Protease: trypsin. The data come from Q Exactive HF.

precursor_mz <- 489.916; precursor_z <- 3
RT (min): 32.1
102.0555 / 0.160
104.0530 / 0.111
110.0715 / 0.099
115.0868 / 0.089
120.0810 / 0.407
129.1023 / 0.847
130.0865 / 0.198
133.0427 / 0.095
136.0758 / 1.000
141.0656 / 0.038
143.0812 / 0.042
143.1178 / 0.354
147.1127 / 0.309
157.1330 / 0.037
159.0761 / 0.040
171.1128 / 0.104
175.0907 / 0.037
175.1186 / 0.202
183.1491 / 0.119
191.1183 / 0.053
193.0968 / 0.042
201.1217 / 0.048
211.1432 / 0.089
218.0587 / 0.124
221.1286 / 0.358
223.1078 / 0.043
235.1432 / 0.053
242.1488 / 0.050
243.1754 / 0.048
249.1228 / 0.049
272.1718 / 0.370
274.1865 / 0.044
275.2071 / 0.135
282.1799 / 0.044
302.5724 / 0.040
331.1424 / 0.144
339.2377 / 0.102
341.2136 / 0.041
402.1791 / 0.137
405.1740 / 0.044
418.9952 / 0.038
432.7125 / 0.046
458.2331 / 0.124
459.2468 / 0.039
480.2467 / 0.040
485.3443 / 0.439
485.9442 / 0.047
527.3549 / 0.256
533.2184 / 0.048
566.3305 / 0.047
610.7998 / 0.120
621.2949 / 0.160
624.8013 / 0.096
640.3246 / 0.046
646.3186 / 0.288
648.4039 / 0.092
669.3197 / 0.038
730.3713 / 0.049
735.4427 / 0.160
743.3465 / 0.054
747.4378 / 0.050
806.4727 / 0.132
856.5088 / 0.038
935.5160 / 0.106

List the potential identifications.
  C[+57.0215]GIAMEASYPIKK (prob. 99%)

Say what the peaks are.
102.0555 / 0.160 imm E
104.0530 / 0.111 imm M
110.0715 / 0.099 ?
115.0868 / 0.089 ?
120.0810 / 0.407 ?
129.1023 / 0.847 y(1)-H2O+
130.0865 / 0.198 y(1)-NH3+
133.0427 / 0.095 a(1)+
136.0758 / 1.000 imm Y
141.0656 / 0.038 ?
143.0812 / 0.042 ?
143.1178 / 0.354 ?
147.1127 / 0.309 y(1)+
157.1330 / 0.037 ?
159.0761 / 0.040 ?
171.1128 / 0.104 ?
175.0907 / 0.037 ?
175.1186 / 0.202 ?
183.1491 / 0.119 ?
191.1183 / 0.053 ?
193.0968 / 0.042 ?
201.1217 / 0.048 ?
211.1432 / 0.089 ?
218.0587 / 0.124 b(2)+
221.1286 / 0.358 ?
223.1078 / 0.043 ?
235.1432 / 0.053 ?
242.1488 / 0.050 int. GIA
243.1754 / 0.048 y(4)++
249.1228 / 0.049 ?
272.1718 / 0.370 ?
274.1865 / 0.044 ?
275.2071 / 0.135 y(2)+
282.1799 / 0.044 ?
302.5724 / 0.040 ?
331.1424 / 0.144 b(3)+
339.2377 / 0.102 int. PIK
341.2136 / 0.041 ?
402.1791 / 0.137 b(4)+
405.1740 / 0.044 ?
418.9952 / 0.038 ?
432.7125 / 0.046 ?
458.2331 / 0.124 ?
459.2468 / 0.039 ?
480.2467 / 0.040 ?
485.3443 / 0.439 y(4)+
485.9442 / 0.047 ?
527.3549 / 0.256 ?
533.2184 / 0.048 b(5)+
566.3305 / 0.047 ?
610.7998 / 0.120 ?
621.2949 / 0.160 ?
624.8013 / 0.096 ?
640.3246 / 0.046 ?
646.3186 / 0.288 ?
648.4039 / 0.092 y(5)+
669.3197 / 0.038 ?
730.3713 / 0.049 ?
735.4427 / 0.160 y(6)+
743.3465 / 0.054 ?
747.4378 / 0.050 ?
806.4727 / 0.132 y(7)+
856.5088 / 0.038 ?
935.5160 / 0.106 y(8)+

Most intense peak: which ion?
That peak, m/z 136.0758, is imm Y: the immonium ion of tyrosine.

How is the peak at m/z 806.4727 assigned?
The peak at m/z 806.4727 is the ion y(7)+, which here means the last 7 residues (ASYPIKK), charge 1+.